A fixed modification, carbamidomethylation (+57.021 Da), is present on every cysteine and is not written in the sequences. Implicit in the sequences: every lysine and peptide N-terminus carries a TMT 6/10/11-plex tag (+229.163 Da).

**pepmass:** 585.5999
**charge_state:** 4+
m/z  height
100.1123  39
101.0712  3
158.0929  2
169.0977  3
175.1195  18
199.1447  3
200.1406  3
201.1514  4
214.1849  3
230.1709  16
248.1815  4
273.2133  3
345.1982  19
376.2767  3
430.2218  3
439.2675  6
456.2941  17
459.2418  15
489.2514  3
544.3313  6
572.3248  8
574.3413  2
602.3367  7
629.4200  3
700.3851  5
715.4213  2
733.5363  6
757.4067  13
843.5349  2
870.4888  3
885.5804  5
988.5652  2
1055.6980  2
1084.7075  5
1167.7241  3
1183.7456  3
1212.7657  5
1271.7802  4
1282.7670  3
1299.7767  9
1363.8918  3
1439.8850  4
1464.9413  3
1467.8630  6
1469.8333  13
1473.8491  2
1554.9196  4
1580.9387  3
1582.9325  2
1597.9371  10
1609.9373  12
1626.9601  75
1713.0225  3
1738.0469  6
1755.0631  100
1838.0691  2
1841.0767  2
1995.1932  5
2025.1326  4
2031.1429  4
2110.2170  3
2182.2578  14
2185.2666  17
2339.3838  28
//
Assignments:
ion	m/z
y1	376.2767
y2	733.5363
y6	1363.8918
y7	1464.9413
y9	1738.0469
y12	1995.1932
b1	345.1982
b3	489.2514
b4	602.3367
b5	715.4213
a4	574.3413
precursor	2339.3838
intact tag	230.1709
Sequences that fit: {"N[Deamidated]GSLICTASKDKK": "90%"}
Calculated monoisotopic mass: 2338.3702 Da
Matched intensity: 17%
Bonds covered: 8 of 12
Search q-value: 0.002
Protein match: Coronin-1C (CORO1C, Q9ULV4)
Measured neutral mass: 2338.370 Da

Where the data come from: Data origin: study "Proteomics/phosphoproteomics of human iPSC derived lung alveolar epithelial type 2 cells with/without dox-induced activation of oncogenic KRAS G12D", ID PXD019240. Sample species: Homo sapiens. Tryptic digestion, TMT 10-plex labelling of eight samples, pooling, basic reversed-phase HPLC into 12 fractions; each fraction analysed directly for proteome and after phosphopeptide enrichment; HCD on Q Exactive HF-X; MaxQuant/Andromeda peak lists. Sample details: strain: iPSC line with NKX2-1 GFP and SFTPC tdTomato reporters; material: iPSC-derived alveolar epithelial type 2 cells; genotype: doxycycline-inducible KRAS G12D in AAVS1; extract: whole proteome; tmt mix: doxycycline vs vehicle. The protein sample was treated with trypsin for digestion. The data come from Q Exactive HF-X. Charge deconvolution was applied to those fragments whose charge was readable.